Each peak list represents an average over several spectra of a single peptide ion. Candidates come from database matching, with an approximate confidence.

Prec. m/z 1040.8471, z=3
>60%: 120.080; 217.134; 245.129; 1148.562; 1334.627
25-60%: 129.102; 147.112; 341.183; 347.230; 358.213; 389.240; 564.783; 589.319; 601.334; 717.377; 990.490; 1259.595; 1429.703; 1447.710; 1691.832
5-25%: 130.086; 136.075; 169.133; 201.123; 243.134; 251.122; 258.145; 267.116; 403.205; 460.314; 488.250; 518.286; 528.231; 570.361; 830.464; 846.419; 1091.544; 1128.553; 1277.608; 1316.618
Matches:
  IPDKFPVTDDMVAPFLGEGTC(+57.02)LQAELEK: 99%
Share of listed intensity explained: 87%
Source protein: Arachidonate 12-lipoxygenase, 12R-type (ALOX12B, O75342)
Location: 283-310
Taxon: Homo sapiens
Interpreted peaks: 120.080 (imm. F) | 129.102 (y1-H2O+) | 130.086 (y1-NH3+) | 147.112 (y1+) | 201.123 (internal-VT) | 217.134 (internal-FP-CO) | 243.134 (internal-EL) | 245.129 (internal-FP) | 258.145 (y2-H2O+) | 341.183 (b6-NH3++) | 358.213 (internal-PFL) | 389.240 (y3+) | 488.250 (internal-PDKF) | 518.286 (y4+) | 528.231 (internal-PVTDD) | 564.783 (b10++) | 589.319 (y5+) | 601.334 (b5+) | 717.377 (y6+) | 830.464 (y7+) | 846.419 (y15++) | 990.490 (y8+) | 1091.544 (y9+) | 1128.553 (b10+) | 1148.562 (y10+) | 1259.595 (b11+) | 1277.608 (y11+) | 1316.618 (y12-H2O+) | 1334.627 (y12+) | 1429.703 (b13+) | 1447.710 (y13+) | 1691.832 (y15+)

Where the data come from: Sample organism: Homo sapiens. Fragmentation: HCD.